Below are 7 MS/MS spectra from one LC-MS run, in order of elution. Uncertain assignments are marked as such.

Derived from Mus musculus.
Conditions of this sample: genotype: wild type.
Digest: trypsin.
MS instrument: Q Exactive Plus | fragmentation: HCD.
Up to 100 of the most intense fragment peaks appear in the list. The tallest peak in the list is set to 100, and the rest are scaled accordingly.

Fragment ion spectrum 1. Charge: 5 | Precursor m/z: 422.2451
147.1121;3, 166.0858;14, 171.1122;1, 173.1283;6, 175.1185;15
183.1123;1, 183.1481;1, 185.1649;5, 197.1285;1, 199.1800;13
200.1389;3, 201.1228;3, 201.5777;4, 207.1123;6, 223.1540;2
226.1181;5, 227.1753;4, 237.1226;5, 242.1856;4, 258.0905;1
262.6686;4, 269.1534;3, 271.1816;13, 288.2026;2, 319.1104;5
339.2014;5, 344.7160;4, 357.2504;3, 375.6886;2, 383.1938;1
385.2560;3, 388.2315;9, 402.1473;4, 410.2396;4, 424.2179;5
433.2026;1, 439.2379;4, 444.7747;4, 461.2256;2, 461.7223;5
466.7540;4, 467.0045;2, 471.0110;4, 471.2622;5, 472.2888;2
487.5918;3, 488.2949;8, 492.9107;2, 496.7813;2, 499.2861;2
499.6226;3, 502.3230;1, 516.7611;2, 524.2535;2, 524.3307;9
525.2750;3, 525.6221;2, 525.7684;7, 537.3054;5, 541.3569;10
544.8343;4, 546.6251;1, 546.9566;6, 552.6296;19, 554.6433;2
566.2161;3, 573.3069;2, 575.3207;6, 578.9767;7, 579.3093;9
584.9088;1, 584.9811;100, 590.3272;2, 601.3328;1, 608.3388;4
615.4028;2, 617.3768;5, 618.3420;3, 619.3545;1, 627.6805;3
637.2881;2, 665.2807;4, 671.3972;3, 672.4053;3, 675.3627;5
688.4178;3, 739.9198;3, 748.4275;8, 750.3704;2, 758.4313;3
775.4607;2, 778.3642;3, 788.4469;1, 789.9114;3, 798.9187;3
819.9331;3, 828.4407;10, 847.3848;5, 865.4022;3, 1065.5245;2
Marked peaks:
175.12 → y1
541.36 → y4
271.18 → y4++
688.42 → y5
344.72 → y5++
775.46 → y6
388.23 → y6++
444.77 → y7++
488.29 → y8++
544.83 → y9++
748.43 → y12++
499.29 → y12+++
828.44 → y13++
552.63 → y13+++
584.98 → y14+++
627.68 → y15+++
227.18 → b2
524.33 → y4-NH3
262.67 → y4-NH3++
671.40 → y5-NH3
758.43 → y6-NH3
739.92 → y12-NH3++
819.93 → y13-NH3++
601.33 → b10-H2O++
199.18 → a2
173.13 → internal-LS-CO
183.11 → internal-LS-H2O
201.12 → internal-LS
242.19 → internal-IK
258.09 → internal-PC[Carbamidomethyl]
566.22 → internal-PC[Carbamidomethyl]NH[Carbamidomethyl]
665.28 → internal-PC[Carbamidomethyl]NH[Carbamidomethyl]V
778.36 → internal-PC[Carbamidomethyl]NH[Carbamidomethyl]VL
499.62 → y12+++ isotope
Suggested sequence: IIKPC[Carbamidomethyl]NH[Carbamidomethyl]VLSLSFPIRR (confidence 70%)

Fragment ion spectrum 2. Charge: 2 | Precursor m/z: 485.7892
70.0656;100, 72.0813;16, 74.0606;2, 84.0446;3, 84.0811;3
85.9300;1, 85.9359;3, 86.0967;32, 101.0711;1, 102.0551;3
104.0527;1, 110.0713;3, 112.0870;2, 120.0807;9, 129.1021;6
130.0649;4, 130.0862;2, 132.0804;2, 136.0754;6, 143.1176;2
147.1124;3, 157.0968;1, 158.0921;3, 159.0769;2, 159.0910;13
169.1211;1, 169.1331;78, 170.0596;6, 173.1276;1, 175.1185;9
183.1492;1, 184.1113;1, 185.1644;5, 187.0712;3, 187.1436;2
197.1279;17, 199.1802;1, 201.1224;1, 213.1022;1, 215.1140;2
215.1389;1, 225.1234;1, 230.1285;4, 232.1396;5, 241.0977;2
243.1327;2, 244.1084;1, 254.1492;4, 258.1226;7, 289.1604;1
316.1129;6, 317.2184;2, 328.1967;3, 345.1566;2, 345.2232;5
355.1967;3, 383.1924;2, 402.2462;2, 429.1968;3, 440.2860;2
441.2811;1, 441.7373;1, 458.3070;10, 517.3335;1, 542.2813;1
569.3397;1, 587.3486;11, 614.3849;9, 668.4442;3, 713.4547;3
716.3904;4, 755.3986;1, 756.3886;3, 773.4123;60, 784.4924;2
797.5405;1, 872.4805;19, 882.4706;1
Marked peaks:
147.11 → y1
317.22 → y3
517.33 → y5
614.38 → y6
713.45 → y7
784.49 → y8
258.12 → b2
129.10 → y1-H2O
130.09 → y1-NH3
230.13 → a2
355.20 → internal-AVPS
70.07 → imm(P)
72.08 → imm(V)
84.08 → imm(K-NH3)
86.10 → imm(L/I)
159.09 → imm(W)
Suggested sequence: WAVPSLGLK (confidence 85%)
Formula: C47H75N11O11 | Matched intensity: 38% | Backbone bonds with an ion: 6 of 8 | Cleavage: one end was not made by the enzyme

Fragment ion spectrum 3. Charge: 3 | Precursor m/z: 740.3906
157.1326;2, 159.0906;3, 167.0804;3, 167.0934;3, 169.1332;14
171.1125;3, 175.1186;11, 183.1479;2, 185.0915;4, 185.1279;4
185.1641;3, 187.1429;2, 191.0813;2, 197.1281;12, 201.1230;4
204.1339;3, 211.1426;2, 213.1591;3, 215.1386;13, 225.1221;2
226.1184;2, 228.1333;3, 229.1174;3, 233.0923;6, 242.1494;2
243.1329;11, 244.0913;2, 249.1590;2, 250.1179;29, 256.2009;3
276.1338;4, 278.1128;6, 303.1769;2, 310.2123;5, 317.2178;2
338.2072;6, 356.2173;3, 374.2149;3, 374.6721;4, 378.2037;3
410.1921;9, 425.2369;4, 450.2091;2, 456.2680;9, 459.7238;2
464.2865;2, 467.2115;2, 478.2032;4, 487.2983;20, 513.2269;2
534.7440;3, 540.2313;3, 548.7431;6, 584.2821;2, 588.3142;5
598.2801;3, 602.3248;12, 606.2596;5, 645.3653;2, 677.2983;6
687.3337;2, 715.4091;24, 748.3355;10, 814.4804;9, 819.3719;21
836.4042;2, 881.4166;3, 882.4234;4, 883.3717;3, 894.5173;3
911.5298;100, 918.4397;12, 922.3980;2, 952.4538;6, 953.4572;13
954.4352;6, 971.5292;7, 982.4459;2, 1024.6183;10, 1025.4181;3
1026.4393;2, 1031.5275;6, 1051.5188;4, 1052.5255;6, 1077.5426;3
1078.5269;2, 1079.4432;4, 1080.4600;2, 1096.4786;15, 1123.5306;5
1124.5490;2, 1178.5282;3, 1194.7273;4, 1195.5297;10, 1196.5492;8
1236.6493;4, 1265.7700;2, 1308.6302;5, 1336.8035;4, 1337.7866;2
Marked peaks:
175.12 → y1
303.18 → y2
374.21 → y3
487.30 → y4
602.32 → y5
715.41 → y6
814.48 → y7
911.53 → y8
456.27 → y8++
1024.62 → y9
1194.73 → y11
1336.80 → y13
971.53 → y18++
278.11 → b2
883.37 → b7
513.23 → b9++
1096.48 → b10
548.74 → b10++
598.28 → b11++
1308.63 → b12
1079.44 → b10-NH3
540.23 → b10-NH3++
1178.53 → b11-NH3
250.12 → a2
157.13 → internal-LA-CO
169.13 → internal-PV-CO
171.11 → internal-AV
183.15 → internal-LP-CO
185.13 → internal-LA
185.16 → internal-VL-CO
197.13 → internal-PV
201.12 → internal-LD-CO
211.14 → internal-LP
213.16 → internal-VL
229.12 → internal-LD
242.15 → internal-AAV
310.21 → internal-VLP
425.24 → internal-PVLD
478.20 → internal-PEGH[Carbamidomethyl]
606.26 → internal-PEGH[Carbamidomethyl]Q
677.30 → internal-PEGH[Carbamidomethyl]QA
Suggested sequence: NYPEGH[Carbamidomethyl]QAAAVLPVLDLAQR (confidence 65%) / NYPE[Carbamidomethyl]GHQAAAVLPVLDLAQR (confidence 10%)
Too few site-determining ions to place the modification firmly.

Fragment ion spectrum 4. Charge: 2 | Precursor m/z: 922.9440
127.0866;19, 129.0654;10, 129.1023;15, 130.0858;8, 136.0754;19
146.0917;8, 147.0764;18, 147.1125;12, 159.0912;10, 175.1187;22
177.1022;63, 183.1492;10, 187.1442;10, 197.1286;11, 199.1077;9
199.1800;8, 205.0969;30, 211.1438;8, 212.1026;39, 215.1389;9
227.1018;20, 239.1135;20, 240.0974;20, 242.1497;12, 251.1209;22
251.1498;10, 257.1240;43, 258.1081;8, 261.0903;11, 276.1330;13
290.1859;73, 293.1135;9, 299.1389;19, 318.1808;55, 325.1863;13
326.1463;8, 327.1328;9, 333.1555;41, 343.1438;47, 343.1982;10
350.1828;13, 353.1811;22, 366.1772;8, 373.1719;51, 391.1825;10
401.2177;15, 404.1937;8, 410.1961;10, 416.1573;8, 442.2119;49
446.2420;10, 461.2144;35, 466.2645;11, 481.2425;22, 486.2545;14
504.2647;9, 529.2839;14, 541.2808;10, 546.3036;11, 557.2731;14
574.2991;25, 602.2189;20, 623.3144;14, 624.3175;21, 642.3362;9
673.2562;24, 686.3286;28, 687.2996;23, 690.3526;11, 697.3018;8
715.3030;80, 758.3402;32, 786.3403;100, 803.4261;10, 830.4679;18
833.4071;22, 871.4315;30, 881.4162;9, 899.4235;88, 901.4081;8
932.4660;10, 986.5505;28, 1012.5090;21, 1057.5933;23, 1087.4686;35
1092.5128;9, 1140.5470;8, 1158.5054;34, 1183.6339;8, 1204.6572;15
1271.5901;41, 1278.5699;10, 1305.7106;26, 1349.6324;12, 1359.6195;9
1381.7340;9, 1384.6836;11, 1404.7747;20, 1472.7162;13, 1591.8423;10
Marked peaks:
147.08 → y1
373.17 → y3
486.25 → y4
623.31 → y5
901.41 → y7
1087.47 → y9
1158.51 → y10
1271.59 → y11
1384.68 → y12
205.10 → b2
333.16 → b3
461.21 → b4
574.30 → b5
1472.72 → b13
129.07 → y1-H2O
258.11 → y2-H2O
557.27 → b5-NH3
177.10 → a2
546.30 → a5
242.15 → internal-LAG
366.18 → internal-DHL
404.19 → internal-FQQ
416.16 → internal-YDH
136.08 → imm(Y)
Suggested sequence: GFQQILAGEYDHLPEQ (confidence 99%)
Formula: C83H121N21O27 | Matched intensity: 26% | Backbone bonds with an ion: 11 of 15 | Species: Mus musculus | Cleavage: one end was not made by the enzyme

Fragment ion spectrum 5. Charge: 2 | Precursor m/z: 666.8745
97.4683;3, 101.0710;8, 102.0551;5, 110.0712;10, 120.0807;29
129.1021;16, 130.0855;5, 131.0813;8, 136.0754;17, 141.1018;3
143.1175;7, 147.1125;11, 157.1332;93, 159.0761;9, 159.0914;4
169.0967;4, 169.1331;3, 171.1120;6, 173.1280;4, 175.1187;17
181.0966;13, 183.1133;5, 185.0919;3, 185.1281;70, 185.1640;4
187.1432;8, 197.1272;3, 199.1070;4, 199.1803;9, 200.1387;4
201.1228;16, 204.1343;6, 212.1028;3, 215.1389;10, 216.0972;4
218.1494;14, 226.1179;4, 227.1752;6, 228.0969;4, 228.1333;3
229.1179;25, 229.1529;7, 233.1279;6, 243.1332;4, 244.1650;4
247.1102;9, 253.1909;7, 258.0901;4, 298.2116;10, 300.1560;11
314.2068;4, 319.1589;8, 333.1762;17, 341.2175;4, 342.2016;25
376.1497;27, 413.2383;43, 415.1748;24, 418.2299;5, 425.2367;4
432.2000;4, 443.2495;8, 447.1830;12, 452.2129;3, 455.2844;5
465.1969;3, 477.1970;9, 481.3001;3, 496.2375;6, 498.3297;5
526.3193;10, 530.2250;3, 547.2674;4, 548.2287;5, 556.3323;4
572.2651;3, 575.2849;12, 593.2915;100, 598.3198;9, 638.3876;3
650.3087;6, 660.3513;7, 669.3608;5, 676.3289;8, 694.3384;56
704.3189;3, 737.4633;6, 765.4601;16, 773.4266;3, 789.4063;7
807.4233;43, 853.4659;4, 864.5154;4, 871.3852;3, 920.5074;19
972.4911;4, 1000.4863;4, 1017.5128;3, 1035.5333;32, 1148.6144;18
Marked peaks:
147.11 → y1
218.15 → y2
333.18 → y3
496.24 → y4
593.29 → y5
694.34 → y6
807.42 → y7
920.51 → y8
1035.53 → y9
1148.61 → y10
185.13 → b2
298.21 → b3
413.24 → b4
526.32 → b5
129.10 → y1-H2O
130.09 → y1-NH3
200.14 → y2-H2O
201.12 → y2-NH3
575.28 → y5-H2O
676.33 → y6-H2O
789.41 → y7-H2O
157.13 → a2
498.33 → a5
171.11 → internal-TP-CO
181.10 → internal-TP-H2O
187.14 → internal-LT-CO
197.13 → internal-LT-H2O
199.11 → internal-TP
199.18 → internal-II-CO
215.14 → internal-LT
227.18 → internal-II
229.12 → internal-ID
342.20 → internal-IID
376.15 → internal-PYD
443.25 → internal-DILT
447.18 → internal-PYDA
455.28 → internal-IIDI
477.20 → internal-TPYD
136.08 → imm(Y)
Suggested sequence: AIIDILTPYDAK (confidence 99%)
Formula: C62H101N13O19 | Matched intensity: 69% | Backbone bonds with an ion: 10 of 11 | Species: Mus musculus | Cleavage: one end was not made by the enzyme

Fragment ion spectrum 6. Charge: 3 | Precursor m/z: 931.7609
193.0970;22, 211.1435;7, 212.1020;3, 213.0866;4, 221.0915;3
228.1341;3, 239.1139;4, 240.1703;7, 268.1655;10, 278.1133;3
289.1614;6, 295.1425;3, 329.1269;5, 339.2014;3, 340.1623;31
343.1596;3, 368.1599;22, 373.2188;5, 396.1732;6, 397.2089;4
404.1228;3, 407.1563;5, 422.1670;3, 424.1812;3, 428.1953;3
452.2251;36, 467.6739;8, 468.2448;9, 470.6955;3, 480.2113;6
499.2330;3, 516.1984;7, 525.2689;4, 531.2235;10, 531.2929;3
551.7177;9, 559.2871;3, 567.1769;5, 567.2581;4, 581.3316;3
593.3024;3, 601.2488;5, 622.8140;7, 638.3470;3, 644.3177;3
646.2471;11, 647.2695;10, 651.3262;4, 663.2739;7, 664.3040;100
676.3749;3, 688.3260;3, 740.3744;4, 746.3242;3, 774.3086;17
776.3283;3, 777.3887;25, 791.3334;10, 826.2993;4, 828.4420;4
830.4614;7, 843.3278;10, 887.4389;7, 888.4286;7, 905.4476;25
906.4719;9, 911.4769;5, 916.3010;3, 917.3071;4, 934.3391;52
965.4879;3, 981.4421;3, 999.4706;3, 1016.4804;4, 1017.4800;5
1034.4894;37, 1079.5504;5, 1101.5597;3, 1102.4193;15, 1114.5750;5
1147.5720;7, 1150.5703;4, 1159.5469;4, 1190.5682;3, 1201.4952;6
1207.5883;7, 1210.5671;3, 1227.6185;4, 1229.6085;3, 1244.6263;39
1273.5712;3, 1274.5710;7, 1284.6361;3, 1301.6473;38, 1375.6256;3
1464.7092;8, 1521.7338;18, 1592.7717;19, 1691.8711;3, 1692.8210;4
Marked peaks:
289.16 → y2
452.23 → y3
664.30 → y5
777.39 → y6
905.45 → y7
1034.49 → y8
1147.57 → y9
1244.63 → y10
622.81 → y10++
1301.65 → y11
651.33 → y11++
1464.71 → y12
1521.73 → y13
1592.77 → y14
221.09 → b1
368.16 → b2
531.22 → b3
646.25 → b4
774.31 → b5
934.34 → b6
1102.42 → b8
1201.50 → b9
887.44 → y7-H2O
888.43 → y7-NH3
1016.48 → y8-H2O
917.31 → b6-NH3
193.10 → a1
340.16 → a2
211.14 → internal-PI
213.09 → internal-PD
228.13 → internal-VAG
268.17 → internal-PAV
278.11 → internal-YN
329.13 → internal-C[Carbamidomethyl]PA
339.20 → internal-QLP
397.21 → internal-GPIE
404.12 → internal-DQC[Carbamidomethyl]
407.16 → internal-YDQ
428.20 → internal-C[Carbamidomethyl]PAV
468.24 → internal-PIEQ
559.29 → internal-PAVAGY
581.33 → internal-PIEQL
1017.48 → y8-H2O isotope
Suggested sequence: [Carbamidomethyl]-YFYDQC[Carbamidomethyl]PAVAGYGPIEQLPDYNR (confidence 85%)
Formula: C127H177N31O39S | Matched intensity: 71% | Backbone bonds with an ion: 19 of 22 | Species: Mus musculus

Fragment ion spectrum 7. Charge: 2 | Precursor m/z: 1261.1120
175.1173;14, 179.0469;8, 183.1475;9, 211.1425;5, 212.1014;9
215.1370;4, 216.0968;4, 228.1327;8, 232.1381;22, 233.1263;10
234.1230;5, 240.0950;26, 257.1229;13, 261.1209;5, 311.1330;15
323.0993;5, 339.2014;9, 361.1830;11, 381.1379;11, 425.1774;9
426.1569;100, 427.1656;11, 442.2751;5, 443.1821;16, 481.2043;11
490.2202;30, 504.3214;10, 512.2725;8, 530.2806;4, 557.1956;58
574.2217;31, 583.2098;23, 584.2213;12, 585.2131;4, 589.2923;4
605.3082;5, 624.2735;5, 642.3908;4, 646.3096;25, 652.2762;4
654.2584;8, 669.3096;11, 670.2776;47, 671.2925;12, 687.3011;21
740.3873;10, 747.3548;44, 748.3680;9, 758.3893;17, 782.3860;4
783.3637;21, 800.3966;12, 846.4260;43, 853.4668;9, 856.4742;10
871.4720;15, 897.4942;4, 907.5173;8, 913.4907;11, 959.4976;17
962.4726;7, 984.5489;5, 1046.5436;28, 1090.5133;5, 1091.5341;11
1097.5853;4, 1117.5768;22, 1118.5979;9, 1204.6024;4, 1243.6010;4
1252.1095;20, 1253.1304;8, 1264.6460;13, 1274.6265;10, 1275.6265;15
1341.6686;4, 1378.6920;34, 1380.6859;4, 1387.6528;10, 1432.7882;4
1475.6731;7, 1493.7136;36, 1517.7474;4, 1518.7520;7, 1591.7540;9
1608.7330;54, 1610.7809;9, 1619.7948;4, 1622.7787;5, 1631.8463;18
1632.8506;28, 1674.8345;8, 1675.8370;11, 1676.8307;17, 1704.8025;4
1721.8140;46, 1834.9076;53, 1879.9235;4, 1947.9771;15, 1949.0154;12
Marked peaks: nothing assigned
Suggested sequence: not identified